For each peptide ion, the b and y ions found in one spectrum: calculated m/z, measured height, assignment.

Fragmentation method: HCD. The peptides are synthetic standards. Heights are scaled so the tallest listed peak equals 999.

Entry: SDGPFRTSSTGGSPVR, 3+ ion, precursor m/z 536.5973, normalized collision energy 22
186.1237 27 y3(2+)
203.0663 274 b2
260.0877 68 b3
337.1850 219 y7(2+)
371.2401 205 y3
380.7010 68 y8(2+)
381.1825 14 b7(2+)
424.6985 110 b8(2+)
458.2722 96 y4
468.2145 96 b9(2+)
515.2936 329 y5
518.7383 137 b10(2+)
547.2491 96 b11(2+)
552.7914 41 y11(2+)
572.3151 725 y6
575.7598 27 b12(2+)
619.2758 41 b13(2+)
626.3256 41 y12(2+)
660.3100 14 b6
673.3628 205 y7
674.8521 205 y13(2+)
703.3628 999 y14(2+)
760.3948 164 y8
760.8762 55 y15(2+)
848.3897 96 b8
935.4218 150 b9
1036.4694 14 b10

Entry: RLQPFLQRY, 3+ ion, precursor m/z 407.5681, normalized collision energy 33
182.0812 90 y1
199.6292 70 b3(2+)
270.1924 210 b2
338.1823 40 y2
398.2510 999 b3
412.2267 10 y6(2+)
466.2408 310 y3
495.3038 20 b4
579.3250 619 y4
642.3722 100 b5
726.3933 160 y5
823.4461 80 y6

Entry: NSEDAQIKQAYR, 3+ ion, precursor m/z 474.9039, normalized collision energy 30
175.1190 140 y1
202.0822 140 b2
331.1248 40 b3
333.1901 180 y5(2+)
338.1823 140 y2
389.7321 120 y6(2+)
409.2194 290 y3
453.7614 130 y7(2+)
489.2800 709 y8(2+)
537.2780 729 y4
546.7935 999 y9(2+)
611.3148 549 y10(2+)
654.8307 500 y11(2+)
665.3729 619 y5
778.4570 370 y6
906.5156 110 y7
977.5527 30 y8
1092.5796 30 y9

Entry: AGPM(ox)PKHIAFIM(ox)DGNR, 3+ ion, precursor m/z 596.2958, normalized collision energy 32
129.0659 108 b2
175.1190 283 y1
226.1186 175 b3
304.6265 40 y5(2+)
346.1833 675 y3
361.1685 162 y6(2+)
368.1840 189 b7(2+)
373.1540 203 b4
424.7260 446 b8(2+)
434.7027 135 y7(2+)
460.2446 554 b9(2+)
461.2103 472 y4
533.7787 351 b10(2+)
590.3208 67 b11(2+)
595.2928 81 y10(2+)
598.3018 40 b6
608.2457 999 y5
707.8666 175 y12(2+)
721.3298 486 y6
735.3607 216 b7
749.8627 54 b14(2+)
781.3843 95 y13(2+)
848.4447 108 b8
868.3982 526 y7
919.4818 135 b9
939.4353 432 y8
1052.5193 54 y9
1066.5503 81 b10

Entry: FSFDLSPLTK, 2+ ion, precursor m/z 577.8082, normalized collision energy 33
147.1128 100 y1
235.1077 569 b2
248.1605 270 y2
361.2445 50 y3
458.2973 999 y4
460.7580 30 y8(2+)
497.2031 80 b4
545.3293 569 y5
658.4134 619 y6
697.3192 20 b6
773.4404 959 y7
920.5088 989 y8
1007.5408 649 y9

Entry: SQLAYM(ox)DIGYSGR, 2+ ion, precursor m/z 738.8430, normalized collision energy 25
175.1190 20 y1
216.0979 999 b2
232.1404 70 y2
319.1725 190 y3
329.1819 579 b3
400.2191 300 b4
457.7055 10 y8(2+)
482.2358 90 y4
539.2573 539 y5
563.2824 80 b5
574.7557 30 y10(2+)
631.2977 330 y11(2+)
652.3413 150 y6
695.3270 40 y12(2+)
710.3178 40 b6
767.3682 270 y7
825.3447 50 b7
914.4036 410 y8
938.4288 70 b8
995.4503 30 b9
1077.4669 789 y9
1148.5040 719 y10
1158.5135 30 b10
1261.5881 420 y11

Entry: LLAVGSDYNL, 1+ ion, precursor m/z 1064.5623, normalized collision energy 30
227.1754 639 b2
246.1448 210 y2
298.2125 999 b3
397.2809 170 b4
409.2082 100 y3
454.3024 60 b5
541.3344 30 b6
656.3614 150 b7
668.2886 60 y6
767.3570 130 y7
819.4247 70 b8
838.3941 50 y8
933.4677 50 b9

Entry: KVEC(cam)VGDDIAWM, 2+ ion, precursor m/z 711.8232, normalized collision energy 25
150.0583 120 y1
336.1376 480 y2
357.2133 20 b3
407.1747 50 y3
452.1975 20 b8(2+)
508.7395 50 b9(2+)
517.2439 20 b4
544.2581 90 b10(2+)
616.3123 90 b5
637.2977 140 b11(2+)
673.3338 10 b6
788.3607 30 b7
807.3342 10 y7
903.3876 100 b8
1016.4717 220 b9
1087.5088 999 b10
1273.5881 70 b11